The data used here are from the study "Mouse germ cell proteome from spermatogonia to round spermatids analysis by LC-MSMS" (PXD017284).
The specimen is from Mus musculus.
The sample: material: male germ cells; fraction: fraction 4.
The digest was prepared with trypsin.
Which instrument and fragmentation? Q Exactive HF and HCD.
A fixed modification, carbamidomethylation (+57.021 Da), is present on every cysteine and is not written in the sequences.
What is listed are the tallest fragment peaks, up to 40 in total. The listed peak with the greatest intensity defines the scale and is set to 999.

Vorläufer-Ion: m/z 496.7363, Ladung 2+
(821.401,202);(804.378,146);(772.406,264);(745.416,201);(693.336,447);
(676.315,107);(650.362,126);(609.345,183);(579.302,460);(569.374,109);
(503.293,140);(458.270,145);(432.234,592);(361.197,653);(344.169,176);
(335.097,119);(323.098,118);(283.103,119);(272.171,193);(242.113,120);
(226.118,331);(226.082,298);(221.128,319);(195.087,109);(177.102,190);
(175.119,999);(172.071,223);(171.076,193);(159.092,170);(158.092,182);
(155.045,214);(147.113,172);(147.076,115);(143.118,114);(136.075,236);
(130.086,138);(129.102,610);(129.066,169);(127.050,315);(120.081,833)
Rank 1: GNQNFAWR (prob. 0.99)
Monoisotopic mass: 991.4624 Da
Error: -4.4 ppm
Intensity explained: 48%
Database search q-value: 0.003
Species: Mus musculus
Observed mass: 991.458 Da
Cleavage: one end was not made by the enzyme
Ions assigned:
(821.401,202) [y6];(804.378,146) [y6-NH3];(772.406,264) [unknown];(745.416,201) [unknown];(693.336,447) [unknown];
(676.315,107) [y5-NH3];(650.362,126) [unknown];(609.345,183) [unknown];(579.302,460) [y4];(569.374,109) [unknown];
(503.293,140) [unknown];(458.270,145) [unknown];(432.234,592) [y3];(361.197,653) [y2];(344.169,176) [y2-NH3];
(335.097,119) [unknown];(323.098,118) [unknown];(283.103,119) [b3-NH3];(272.171,193) [unknown];(242.113,120) [unknown];
(226.118,331) [unknown];(226.082,298) [unknown];(221.128,319) [unknown];(195.087,109) [unknown];(177.102,190) [unknown];
(175.119,999) [y1];(172.071,223) [b2];(171.076,193) [unknown];(159.092,170) [imm W];(158.092,182) [y1-NH3];
(155.045,214) [b2-NH3];(147.113,172) [unknown];(147.076,115) [unknown];(143.118,114) [unknown];(136.075,236) [unknown];
(130.086,138) [unknown];(129.102,610) [unknown];(129.066,169) [unknown];(127.050,315) [unknown];(120.081,833) [imm F]